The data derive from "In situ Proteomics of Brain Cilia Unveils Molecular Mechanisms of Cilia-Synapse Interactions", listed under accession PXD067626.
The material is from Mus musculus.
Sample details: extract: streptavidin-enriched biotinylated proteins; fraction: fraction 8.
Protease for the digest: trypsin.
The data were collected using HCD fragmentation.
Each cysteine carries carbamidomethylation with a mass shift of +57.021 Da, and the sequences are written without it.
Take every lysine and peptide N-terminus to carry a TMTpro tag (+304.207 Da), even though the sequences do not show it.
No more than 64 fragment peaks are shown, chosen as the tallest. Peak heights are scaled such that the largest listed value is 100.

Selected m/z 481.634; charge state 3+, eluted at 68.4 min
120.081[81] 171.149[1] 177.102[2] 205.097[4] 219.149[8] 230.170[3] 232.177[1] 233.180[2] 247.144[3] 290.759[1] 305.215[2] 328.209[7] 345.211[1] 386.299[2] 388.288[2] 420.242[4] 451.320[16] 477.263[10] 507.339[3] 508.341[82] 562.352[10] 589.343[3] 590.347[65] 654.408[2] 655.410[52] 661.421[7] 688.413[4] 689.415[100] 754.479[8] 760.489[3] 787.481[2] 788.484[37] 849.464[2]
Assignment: DGLVVFGK (very high)
Molecular formula: C55[13C]14H113N11[15N]4O17
Share of listed intensity explained: 95%
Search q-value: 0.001
Neutral mass: 1441.880 Da
Stretches of unproven order: none
Annotation: 689.415: b4, 508.341: y2, 120.081: immonium F, 590.347: b3, 655.410: y3, 788.484: b5, 451.320: y1, 477.263: b2, 562.352: a3, 219.149: int VF-CO, 754.479: y4, 328.209: y3^2, 661.421: a4, 420.242: b1, 205.097: int FG, 247.144: int VF, 760.489: a5, 177.102: int FG-CO, 305.215: whole tag